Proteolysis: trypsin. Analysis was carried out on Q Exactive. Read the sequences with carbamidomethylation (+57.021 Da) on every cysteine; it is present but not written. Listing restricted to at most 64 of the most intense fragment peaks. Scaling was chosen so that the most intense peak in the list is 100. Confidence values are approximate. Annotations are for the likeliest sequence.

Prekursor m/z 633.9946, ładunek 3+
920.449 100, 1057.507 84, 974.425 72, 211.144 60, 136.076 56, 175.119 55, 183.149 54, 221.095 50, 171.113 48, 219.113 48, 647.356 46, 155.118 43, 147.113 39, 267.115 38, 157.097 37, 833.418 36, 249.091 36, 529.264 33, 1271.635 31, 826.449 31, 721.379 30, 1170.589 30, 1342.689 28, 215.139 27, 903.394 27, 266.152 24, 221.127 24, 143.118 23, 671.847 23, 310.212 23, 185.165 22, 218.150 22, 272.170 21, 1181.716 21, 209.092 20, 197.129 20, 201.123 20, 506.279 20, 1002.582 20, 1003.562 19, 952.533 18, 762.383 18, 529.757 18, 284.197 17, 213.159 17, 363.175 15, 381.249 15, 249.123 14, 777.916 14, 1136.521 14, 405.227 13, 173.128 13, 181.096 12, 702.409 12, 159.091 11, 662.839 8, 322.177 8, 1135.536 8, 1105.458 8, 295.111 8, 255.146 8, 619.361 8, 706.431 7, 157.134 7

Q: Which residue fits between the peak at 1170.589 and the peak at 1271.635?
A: Measured gap 101.046 versus residue mass 101.048: a match to threonine (T).

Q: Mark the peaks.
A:
  175.119 y(1)
  221.095 a(2)
  249.091 b(2)
  284.197 internal LVA
  310.212 internal PLV
  381.249 internal PLVA
  405.227 y(3)
  529.264 y(9)++
  647.356 y(5)
  662.839 y(12)-H2O++
  671.847 y(12)++
  721.379 y(13)++
  762.383 y(6)
  777.916 y(14)++
  826.449 y(15)++
  833.418 y(7)
  920.449 y(8)
  1003.562 b(10)-CH4SO
  1057.507 y(9)
  1170.589 y(10)
  1271.635 y(11)
  1342.689 y(12)

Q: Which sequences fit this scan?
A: M(ox)TPLVATLHSADLEMVR
Chance of being right: 0.99

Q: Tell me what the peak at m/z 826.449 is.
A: m/z 826.449 is assigned as y(15)++, that is, the last 15 residues (PLVATLHSADLEMVR), charge 2+.

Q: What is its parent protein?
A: Poly [ADP-ribose] polymerase (DPMN_097140, A0A9D4R635), residues 87 to 103.

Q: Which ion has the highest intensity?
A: The peak at m/z 920.449 is y(8): the last 8 residues (SADLEMVR), charge 1+.